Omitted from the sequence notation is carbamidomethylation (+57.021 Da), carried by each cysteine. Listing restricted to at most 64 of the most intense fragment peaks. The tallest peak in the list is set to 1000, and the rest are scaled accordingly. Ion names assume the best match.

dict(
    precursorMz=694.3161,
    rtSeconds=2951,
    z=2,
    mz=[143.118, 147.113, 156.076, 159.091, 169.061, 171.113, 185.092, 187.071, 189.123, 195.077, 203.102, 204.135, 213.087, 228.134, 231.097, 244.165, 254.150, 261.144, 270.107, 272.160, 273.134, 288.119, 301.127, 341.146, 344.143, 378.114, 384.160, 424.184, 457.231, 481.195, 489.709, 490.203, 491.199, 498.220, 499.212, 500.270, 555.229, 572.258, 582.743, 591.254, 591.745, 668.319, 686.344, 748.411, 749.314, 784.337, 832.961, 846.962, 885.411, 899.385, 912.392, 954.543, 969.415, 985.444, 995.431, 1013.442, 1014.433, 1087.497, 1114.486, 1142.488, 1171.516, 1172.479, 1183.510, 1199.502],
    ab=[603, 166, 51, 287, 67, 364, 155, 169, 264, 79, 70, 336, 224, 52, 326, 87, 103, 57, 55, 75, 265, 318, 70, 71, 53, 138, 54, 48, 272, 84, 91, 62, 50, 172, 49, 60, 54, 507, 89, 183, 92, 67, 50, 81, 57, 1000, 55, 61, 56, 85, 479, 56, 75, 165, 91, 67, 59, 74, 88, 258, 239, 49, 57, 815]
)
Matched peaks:
189.123 → y(2)
1087.497 → y(10)
301.127 → b(2)
457.231 → b(3)
572.258 → b(4)
784.337 → b(6)
912.392 → b(7)
1013.442 → b(8)
1142.488 → b(9)
1199.502 → b(10)
171.113 → y(2)-H2O
228.134 → y(3)-H2O
555.229 → b(4)-NH3
384.160 → b(6)-NH3^2
995.431 → b(8)-H2O
498.220 → b(8)-H2O^2
591.254 → b(10)-H2O^2
591.745 → b(10)-NH3^2
273.134 → a(2)
985.444 → a(8)
1114.486 → a(9)
1171.516 → a(10)
169.061 → internal EG-H2O
185.092 → internal DP-CO
187.071 → internal EG
203.102 → internal TE-CO
213.087 → internal DP
231.097 → internal TE
270.107 → internal TEG-H2O
288.119 → internal TEG
341.146 → internal PDQ
159.091 → immonium W
Matches:
1) NWRDPDQTEGLG, 0.99
Modified residues: none
Formula: C58H86N18O22
Mass error: +0.9 ppm
Intensity explained: 70%
Species: Equus caballus
Measured neutral mass: 1386.618 Da
Peptide ends: one end was not made by the enzyme
Order not fixed by the main ion series: N1-W2, P5-D6, L11-G12

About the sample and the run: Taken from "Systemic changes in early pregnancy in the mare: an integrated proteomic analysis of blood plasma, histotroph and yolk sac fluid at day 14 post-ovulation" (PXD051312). Sample source (organism): Equus caballus. Proteins were subjected to digestion with trypsin. How were the ions fragmented? By HCD.